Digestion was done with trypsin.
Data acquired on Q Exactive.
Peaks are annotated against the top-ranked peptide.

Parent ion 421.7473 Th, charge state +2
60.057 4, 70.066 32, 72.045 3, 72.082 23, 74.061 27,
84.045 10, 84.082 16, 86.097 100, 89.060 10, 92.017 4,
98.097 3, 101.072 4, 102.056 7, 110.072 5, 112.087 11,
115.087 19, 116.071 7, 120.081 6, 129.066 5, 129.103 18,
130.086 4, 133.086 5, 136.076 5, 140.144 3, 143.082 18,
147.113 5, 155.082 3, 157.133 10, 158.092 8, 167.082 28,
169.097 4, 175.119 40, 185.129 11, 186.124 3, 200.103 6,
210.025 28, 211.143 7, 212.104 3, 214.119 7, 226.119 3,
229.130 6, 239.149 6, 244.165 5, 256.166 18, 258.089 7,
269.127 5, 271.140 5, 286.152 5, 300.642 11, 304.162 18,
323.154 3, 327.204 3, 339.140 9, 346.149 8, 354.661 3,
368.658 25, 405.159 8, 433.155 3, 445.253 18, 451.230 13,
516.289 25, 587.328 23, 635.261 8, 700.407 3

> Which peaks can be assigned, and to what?
175.119 → y1 +R
445.253 → y5
516.289 → y6 +A
587.328 → y7 +A
700.407 → y8 +L
143.082 → b2 +AA
256.166 → b3 +L
327.204 → b4 +A
158.092 → y1-NH3
229.130 → y2-NH3
115.087 → a2
200.103 → int AAG
214.119 → int AAA
271.140 → int AAGA
86.097 → imm(L/I)
112.087 → imm(R-NH3)

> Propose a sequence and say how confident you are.
AALAAGAAAR
How sure: confident, 99%

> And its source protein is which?
Lipid II isoglutaminyl synthase (glutamine-hydrolyzing) subunit MurT (murT, I7FUH8), residues 8 to 17.

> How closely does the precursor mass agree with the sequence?
theoretical_mz=421.7458; error=+3.6 ppm.